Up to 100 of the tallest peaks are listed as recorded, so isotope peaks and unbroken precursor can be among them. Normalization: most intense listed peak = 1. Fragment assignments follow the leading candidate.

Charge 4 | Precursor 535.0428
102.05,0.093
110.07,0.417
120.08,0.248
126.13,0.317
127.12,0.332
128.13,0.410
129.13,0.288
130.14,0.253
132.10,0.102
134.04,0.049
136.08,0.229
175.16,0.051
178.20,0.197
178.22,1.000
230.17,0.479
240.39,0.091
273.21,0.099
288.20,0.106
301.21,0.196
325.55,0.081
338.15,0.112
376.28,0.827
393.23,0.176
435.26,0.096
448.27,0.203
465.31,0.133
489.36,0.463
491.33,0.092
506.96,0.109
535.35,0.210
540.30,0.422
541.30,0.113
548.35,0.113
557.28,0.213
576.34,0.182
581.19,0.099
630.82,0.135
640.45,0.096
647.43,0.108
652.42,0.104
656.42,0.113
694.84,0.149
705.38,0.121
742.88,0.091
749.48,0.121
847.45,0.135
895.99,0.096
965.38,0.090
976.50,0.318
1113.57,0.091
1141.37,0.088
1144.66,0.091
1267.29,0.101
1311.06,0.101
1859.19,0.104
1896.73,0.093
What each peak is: 376.28 y1 +K(tmt); 489.36 y2 +I; 652.42 y3 +Y; 749.48 y4 +P; 301.21 b1 +(tmt)-A; 448.27 b2 +F; 576.34 b3 +Q; 705.38 b4 +E; 847.45 b6 +AA; 976.50 b7 +E; 1113.57 b8 +H; 557.28 b8++; 630.82 b9++ +F; 694.84 b10++ +Q; 1144.66 y7-NH3; 273.21 a1; 548.35 a3; 338.15 AEH internal; 102.05 Imm-E; 110.07 Imm-H; 120.08 Imm-F; 136.08 Imm-Y; 230.17 tag ion; 126.13 tag reporter; 127.12 tag reporter; 128.13 tag reporter; 129.13 tag reporter; 130.14 tag reporter
Interpretation: (tmt)-AFQEAAEHFQPYIK(tmt)
Estimated confidence: very strong
Modified residues: a TMT 6/10/11-plex tag on the N-terminus and a TMT 6/10/11-plex tag on K14; Formula: C95[13C]8H151N21[15N]2O26; Precursor error: +0.5 ppm; Cleavages seen: 12 of 13; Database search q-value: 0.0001; Species: Mus musculus; Residues the ladder does not order: none

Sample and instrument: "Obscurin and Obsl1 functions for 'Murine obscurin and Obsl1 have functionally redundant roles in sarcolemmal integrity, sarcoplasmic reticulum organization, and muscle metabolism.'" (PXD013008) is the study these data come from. The sample comes from Mus musculus. Digest: trypsin. Precursors were fragmented using HCD; instrument: LTQ Orbitrap Elite.